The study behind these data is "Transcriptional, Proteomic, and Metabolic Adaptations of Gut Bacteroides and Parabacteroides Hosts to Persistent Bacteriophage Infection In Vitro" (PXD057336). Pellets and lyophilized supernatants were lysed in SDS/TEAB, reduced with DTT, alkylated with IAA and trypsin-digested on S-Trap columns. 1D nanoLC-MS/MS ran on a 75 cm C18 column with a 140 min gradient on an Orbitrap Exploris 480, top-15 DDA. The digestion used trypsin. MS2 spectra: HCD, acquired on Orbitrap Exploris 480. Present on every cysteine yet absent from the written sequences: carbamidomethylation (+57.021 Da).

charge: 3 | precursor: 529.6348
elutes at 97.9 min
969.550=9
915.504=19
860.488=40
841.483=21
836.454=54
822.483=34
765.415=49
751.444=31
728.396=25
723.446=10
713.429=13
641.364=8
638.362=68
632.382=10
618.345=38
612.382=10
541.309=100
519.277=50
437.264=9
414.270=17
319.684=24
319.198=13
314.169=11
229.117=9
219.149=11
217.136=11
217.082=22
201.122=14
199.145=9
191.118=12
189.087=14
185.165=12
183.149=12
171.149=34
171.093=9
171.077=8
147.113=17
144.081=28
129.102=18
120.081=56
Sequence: RVGIDPLAFVAETAK, very high
Modifications: none; Protein's organism: Bacteroides intestinalis
Fragment annotation:
  541.309 b_5
  638.362 b_6
  120.081 b_2-NH3++
  836.454 y_8
  519.277 y_5
  765.415 y_7
  618.345 y_6
  822.483 b_8
  751.444 b_7
  319.684 b_6++
  129.102 y_1-H2O
  147.113 y_1
  201.122 y_2-NH3
  319.198 y_3
  723.446 a_7
  969.550 b_9
  229.117 ID internal